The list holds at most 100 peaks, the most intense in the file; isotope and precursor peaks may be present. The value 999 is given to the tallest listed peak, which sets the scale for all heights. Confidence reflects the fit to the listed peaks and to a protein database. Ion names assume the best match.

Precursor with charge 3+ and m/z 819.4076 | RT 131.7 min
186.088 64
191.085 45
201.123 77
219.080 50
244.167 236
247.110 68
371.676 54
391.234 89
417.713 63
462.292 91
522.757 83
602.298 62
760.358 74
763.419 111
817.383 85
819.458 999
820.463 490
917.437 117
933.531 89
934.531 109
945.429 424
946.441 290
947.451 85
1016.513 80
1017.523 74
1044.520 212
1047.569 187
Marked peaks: 945.429 (b10), 1044.520 (b11), 1047.569 (y10), 763.419 (y7), 462.292 (y4), 933.531 (y9), 817.383 (b9), 522.757 (b11++), 1016.513 (a11), 760.358 (b8), 1017.523 (a11 M+1), 247.110 (int VM(ox)), 186.088 (int GQ), 602.298 (b6), 371.676 (b8-H2O++), 219.080 (int M(ox)A), 191.085 (int M(ox)A-CO)
Top candidate: RGETASSAGQVM(ox)AFNGLTAETLTK
Reliability: 0.90
Lower-ranked matches: -
Elemental formula: C102H170N30O38S; Precursor error: -0.1 ppm; Explained intensity: 42%; Backbone bonds with an ion: 9 of 23

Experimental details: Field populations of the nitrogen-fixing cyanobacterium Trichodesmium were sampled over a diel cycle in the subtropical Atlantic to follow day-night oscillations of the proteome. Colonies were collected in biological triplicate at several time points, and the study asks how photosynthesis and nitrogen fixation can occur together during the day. Sample conditions: organism: Trichodesmium; material: colonies of mixed morphology; setting: open ocean surface, subtropical Atlantic; extract: SDS protein extract, tryptic digest. The digest was prepared with trypsin. The mass spectrometer was Q Exactive HF.